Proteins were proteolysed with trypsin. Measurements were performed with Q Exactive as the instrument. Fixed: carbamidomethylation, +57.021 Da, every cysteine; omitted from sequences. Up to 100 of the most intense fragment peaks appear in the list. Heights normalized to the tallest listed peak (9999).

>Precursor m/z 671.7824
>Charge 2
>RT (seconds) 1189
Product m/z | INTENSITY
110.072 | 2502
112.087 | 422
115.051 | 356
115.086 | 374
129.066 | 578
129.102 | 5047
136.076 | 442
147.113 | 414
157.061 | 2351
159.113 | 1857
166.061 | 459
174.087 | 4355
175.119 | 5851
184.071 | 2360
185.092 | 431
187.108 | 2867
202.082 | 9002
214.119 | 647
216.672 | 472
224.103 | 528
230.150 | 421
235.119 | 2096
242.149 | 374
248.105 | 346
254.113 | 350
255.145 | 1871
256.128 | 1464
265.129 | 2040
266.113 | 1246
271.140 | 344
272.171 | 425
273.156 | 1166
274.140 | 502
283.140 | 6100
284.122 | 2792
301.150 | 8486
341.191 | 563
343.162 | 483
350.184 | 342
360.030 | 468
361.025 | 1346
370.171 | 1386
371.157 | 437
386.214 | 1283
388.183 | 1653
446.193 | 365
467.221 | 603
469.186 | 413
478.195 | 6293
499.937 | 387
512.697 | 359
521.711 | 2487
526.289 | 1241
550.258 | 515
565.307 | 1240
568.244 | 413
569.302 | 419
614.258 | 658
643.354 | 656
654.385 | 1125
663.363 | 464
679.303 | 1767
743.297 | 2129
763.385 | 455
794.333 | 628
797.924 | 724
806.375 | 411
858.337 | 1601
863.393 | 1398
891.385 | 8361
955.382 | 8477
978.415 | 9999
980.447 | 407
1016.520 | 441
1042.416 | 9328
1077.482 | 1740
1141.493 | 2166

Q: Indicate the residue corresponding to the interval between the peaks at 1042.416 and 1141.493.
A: Peak-to-peak difference 99.077; matches valine (V), residue mass 99.068.

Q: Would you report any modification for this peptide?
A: Yes. To be listed: oxidation on M8.

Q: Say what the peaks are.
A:
  175.12 y1 +R
  467.22 y3 +YE
  614.26 y4 +M[+15.9949]
  743.30 y5 +E
  858.34 y6 +D
  955.38 y7 +P
  478.20 y7^2
  1042.42 y8 +S
  521.71 y8^2
  1141.49 y9 +V
  202.08 b2 +NS
  301.15 b3 +V
  388.18 b4 +S
  679.30 y5-CH4SO
  794.33 y6-CH4SO
  891.39 y7-CH4SO
  446.19 y7-CH4SO^2
  469.19 y7-H2O^2
  978.42 y8-CH4SO
  1077.48 y9-CH4SO
  184.07 b2-H2O
  283.14 b3-H2O
  284.12 b3-NH3
  370.17 b4-H2O
  371.16 b4-NH3
  174.09 a2
  273.16 a3
  159.11 int(SV-CO)
  185.09 int(SP)
  187.11 int(SV)
  256.13 int(SVS-H2O)
  274.14 int(SVS)
  112.09 imm R-NH3
  136.08 imm Y

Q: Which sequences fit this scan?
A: NSVSPDEM[+15.9949]YER
Posterior probability: 99%
Could also be: none found

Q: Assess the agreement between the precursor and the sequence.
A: Referenced to the computed m/z of 671.7826, the error is -0.3 ppm.

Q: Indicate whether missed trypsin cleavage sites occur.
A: Count: 0.